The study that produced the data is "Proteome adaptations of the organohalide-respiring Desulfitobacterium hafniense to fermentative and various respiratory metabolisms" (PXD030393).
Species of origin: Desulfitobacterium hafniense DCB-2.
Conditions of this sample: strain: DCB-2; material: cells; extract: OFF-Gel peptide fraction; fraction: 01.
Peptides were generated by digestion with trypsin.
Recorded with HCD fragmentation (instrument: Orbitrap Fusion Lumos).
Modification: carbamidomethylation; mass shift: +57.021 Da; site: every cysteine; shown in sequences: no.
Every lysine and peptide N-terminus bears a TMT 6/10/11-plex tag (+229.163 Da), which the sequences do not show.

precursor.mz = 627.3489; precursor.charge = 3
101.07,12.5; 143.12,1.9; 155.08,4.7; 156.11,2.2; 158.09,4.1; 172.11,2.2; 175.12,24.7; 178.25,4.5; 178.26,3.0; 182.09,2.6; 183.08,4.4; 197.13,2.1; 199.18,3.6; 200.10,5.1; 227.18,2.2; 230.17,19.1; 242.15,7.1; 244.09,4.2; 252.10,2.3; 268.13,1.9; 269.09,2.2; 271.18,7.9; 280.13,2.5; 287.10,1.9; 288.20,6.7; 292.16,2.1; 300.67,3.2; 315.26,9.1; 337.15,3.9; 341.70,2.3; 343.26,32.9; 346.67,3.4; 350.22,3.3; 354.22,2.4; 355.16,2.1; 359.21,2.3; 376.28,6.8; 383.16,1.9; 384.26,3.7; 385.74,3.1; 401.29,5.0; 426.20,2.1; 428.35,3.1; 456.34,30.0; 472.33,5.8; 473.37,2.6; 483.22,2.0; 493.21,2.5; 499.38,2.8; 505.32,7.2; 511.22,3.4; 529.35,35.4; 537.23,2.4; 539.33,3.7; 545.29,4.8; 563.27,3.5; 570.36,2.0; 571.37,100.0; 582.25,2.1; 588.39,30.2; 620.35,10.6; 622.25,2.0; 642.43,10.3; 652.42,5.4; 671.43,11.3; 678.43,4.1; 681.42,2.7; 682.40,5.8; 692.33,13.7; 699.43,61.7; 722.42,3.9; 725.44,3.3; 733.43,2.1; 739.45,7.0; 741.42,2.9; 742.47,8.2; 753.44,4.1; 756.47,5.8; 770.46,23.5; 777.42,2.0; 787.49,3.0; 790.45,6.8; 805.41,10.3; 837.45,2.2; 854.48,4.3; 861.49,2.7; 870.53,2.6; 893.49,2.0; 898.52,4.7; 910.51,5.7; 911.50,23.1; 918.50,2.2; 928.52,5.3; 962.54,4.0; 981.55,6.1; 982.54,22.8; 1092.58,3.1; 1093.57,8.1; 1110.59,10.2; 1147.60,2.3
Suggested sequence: EWM[+15.9949]LITAGIDEK 90%
Modified residues: oxidation on M3 | Formula: C79[13C]8H140N16[15N]2O25S | Monoisotopic mass: 1879.0167 Da | Intensity explained: 13% | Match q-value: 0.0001 | From protein: Flavin reductase like domain-containing protein (Dhaf_2545, B8FV63) | Protein positions: 23-34 | Species: Desulfitobacterium hafniense | Measured neutral mass: 1879.025 Da | Stretches of unproven order: none
Explained peaks:
y1: 376.28
y2: 505.32
y3: 620.35
y4: 733.43
y5: 790.45
y6: 861.49
y7: 962.54
b1: 359.21
b2: 545.29
b3: 692.33
b4: 805.41
b5: 918.50
b8: 1147.60
b4-CH4SO: 741.42
a4: 777.42
tag ion: 230.17